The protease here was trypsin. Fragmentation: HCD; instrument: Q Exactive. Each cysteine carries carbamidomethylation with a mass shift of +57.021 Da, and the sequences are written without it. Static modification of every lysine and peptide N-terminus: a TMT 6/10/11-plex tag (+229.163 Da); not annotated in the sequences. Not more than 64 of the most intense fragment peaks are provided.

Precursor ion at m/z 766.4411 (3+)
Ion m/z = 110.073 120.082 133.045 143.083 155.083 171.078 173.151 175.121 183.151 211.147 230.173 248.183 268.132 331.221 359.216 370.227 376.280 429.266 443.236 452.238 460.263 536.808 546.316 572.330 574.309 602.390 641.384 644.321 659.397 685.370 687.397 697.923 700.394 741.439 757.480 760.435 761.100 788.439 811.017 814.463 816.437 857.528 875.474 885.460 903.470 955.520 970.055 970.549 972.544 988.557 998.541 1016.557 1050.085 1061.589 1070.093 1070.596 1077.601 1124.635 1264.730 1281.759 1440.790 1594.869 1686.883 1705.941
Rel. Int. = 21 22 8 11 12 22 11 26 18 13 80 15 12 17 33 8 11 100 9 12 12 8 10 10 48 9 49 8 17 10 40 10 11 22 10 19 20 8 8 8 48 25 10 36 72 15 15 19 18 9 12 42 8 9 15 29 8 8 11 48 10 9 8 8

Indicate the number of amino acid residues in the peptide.
The peptide has 16 residues.

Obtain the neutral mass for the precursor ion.
M = (m/z − 1.00728) × 3 = 2296.301 Da.

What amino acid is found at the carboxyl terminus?
It is arginine (R).

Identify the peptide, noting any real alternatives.
ETNLESLPLVDTHSKR (confidence 99%)

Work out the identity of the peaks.
  175.121 y1 +R
  857.528 y5
  429.266 y5^2
  972.544 y6 +D
  1281.759 y9 +PLV
  641.384 y9^2
  697.923 y10^2 +L
  741.439 y11^2 +S
  970.055 y15^2
  359.216 b1 +E
  460.263 b2 +T
  574.309 b3 +N
  687.397 b4 +L
  816.437 b5 +E
  903.470 b6 +S
  1016.557 b7 +L
  1440.790 b11
  602.390 y3-NH3
  370.227 y4-NH3^2
  955.520 y6-NH3
  1264.730 y9-NH3
  885.460 b6-H2O
  998.541 b7-H2O
  331.221 a1
  546.316 a3
  659.397 a4
  788.439 a5
  875.474 a6
  988.557 a7
  760.435 precursor-H2O^3
  183.151 LP-CO internal
  211.147 LP internal
  110.073 Imm-H
  230.173 cleaved tag
  970.549 y15^2 isotope

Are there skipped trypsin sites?
1; cleavage was missed after K15.

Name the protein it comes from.
Vimentin (Vim, P20152, Mus musculus), residues 425 to 440.

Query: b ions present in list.
b1, b2, b3, b4, b5, b6, b7 and b11.